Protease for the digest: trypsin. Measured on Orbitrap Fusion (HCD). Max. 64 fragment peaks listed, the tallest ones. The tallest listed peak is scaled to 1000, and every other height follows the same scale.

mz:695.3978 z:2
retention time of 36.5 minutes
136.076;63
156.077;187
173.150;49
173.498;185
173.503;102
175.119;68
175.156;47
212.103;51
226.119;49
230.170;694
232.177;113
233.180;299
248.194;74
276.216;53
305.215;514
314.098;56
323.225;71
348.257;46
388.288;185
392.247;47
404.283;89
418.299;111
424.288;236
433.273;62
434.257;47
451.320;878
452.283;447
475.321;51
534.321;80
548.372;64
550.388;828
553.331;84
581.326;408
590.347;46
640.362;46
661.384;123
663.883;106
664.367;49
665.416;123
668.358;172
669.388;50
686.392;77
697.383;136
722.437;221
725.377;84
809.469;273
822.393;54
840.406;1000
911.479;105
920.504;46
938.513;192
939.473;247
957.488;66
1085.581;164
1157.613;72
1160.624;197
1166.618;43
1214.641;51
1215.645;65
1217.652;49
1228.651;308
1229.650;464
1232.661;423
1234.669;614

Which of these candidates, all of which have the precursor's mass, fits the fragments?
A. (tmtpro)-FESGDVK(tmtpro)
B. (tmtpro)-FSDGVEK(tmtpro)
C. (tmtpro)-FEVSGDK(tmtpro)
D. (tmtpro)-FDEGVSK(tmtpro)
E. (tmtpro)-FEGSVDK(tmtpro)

It's A: (tmtpro)-FESGDVK(tmtpro).

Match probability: 99%
Identified fragments: tag ion = 305.215, a1 = 424.288, y1 = 451.320, b1 = 452.283, y2 = 550.388, a2 = 553.331, b2 = 581.326, a3 = 640.362, y3 = 665.416, b3 = 668.358, p-H2O++ = 686.392, a4 = 697.383, y4 = 722.437, b4 = 725.377, y5 = 809.469, b5-H2O = 822.393, b5 = 840.406, a6 = 911.479, y6-H2O = 920.504, y6 = 938.513, b6 = 939.473